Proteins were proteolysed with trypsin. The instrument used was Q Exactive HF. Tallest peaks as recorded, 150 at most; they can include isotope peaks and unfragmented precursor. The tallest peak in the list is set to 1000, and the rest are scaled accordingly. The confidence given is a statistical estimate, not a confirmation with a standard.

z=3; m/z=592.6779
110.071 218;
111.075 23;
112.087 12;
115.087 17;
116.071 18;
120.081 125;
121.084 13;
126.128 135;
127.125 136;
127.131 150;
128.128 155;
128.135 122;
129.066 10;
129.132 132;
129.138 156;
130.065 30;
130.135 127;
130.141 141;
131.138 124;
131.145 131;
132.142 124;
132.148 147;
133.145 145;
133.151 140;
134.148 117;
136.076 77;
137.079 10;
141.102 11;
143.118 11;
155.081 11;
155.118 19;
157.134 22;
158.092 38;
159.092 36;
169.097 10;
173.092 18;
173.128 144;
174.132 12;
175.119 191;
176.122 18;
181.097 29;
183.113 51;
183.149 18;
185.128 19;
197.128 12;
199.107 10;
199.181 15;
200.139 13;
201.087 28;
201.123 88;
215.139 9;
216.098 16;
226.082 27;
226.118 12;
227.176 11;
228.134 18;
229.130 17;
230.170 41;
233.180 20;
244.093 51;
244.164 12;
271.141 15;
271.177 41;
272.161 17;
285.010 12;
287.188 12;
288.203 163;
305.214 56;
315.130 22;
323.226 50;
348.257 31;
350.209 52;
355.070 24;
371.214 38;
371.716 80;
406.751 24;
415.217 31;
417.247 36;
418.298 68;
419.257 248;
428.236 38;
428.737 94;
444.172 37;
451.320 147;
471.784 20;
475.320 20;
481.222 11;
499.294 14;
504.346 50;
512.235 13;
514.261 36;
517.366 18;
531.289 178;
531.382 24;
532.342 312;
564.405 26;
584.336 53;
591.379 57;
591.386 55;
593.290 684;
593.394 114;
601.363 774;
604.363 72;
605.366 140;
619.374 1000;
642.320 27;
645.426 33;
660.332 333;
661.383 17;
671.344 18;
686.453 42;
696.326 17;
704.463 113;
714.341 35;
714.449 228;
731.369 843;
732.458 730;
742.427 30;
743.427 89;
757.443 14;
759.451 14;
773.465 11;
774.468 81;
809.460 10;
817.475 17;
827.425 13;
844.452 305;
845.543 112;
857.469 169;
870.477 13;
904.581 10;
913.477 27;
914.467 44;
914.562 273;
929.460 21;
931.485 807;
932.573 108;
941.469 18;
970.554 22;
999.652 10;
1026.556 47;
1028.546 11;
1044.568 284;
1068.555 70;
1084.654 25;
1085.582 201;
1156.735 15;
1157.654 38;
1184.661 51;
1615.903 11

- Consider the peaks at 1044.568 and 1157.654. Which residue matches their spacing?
  The observed gap, 113.086, agrees with the residue mass of leucine or isoleucine (L/I), 113.084.

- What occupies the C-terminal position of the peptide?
  R, arginine.

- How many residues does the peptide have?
  It contains 13 residues.

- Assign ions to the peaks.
  - y1+, 175.119
- y2+, 288.203
- y3+, 417.247
- y4+, 531.289
- y5+, 660.332
- y6+, 731.369
- y7+, 844.452
- y8+, 931.485
- y9+, 1044.568
- y10+, 1157.654
- b1+, 419.257
- b2+, 532.342
- b3+, 619.374
- b4+, 732.458
- b5+, 845.543
- b6+, 932.573
- y1-NH3+, 158.092
- y2-NH3+, 271.177
- y4-NH3+, 514.261
- y5-H2O+, 642.320
- y6-NH3+, 714.341
- y7-NH3+, 827.425
- y8-H2O+, 913.477
- y9-H2O+, 1026.556
- b3-H2O+, 601.363
- b4-H2O+, 714.449
- b6-H2O+, 914.562
- a2+, 504.346
- a4+, 704.463
- a6+, 904.581
- int. LA-CO, 157.134
- int. AE-CO, 173.092
- int. LS-CO, 173.128
- int. LS-H2O, 183.113
- int. LA, 185.128
- int. IL-CO, 199.181
- int. AE, 201.087
- int. LS, 201.123
- int. EN-CO, 216.098
- int. EN-H2O, 226.082
- int. IL, 227.176
- int. EN, 244.093
- int. SLA, 272.161
- int. AEN, 315.130
- int. AENE, 444.172
- imm(R-NH3), 112.087
- tag ion, 305.214
- reporter ion, 126.128
- reporter ion, 127.125
- reporter ion, 127.131
- reporter ion, 128.128
- reporter ion, 128.135
- reporter ion, 129.132
- reporter ion, 129.138
- reporter ion, 130.135
- reporter ion, 130.141
- reporter ion, 131.138
- reporter ion, 131.145
- reporter ion, 132.142
- reporter ion, 132.148
- reporter ion, 133.145
- reporter ion, 133.151
- reporter ion, 134.148
- int. LS-CO isotope, 174.132
- y1+ isotope, 176.122

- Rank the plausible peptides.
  {"[+304.2071]-NLSILSLAENEIR": 0.99}

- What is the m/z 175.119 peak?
  Peak m/z 175.119 -> y1+: the last residue (R), charge 1+.

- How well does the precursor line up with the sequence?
  The theoretical m/z is 592.6777, which gives an error of +0.3 ppm.

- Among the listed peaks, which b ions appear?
  b1, b2, b3, b4, b5 and b6.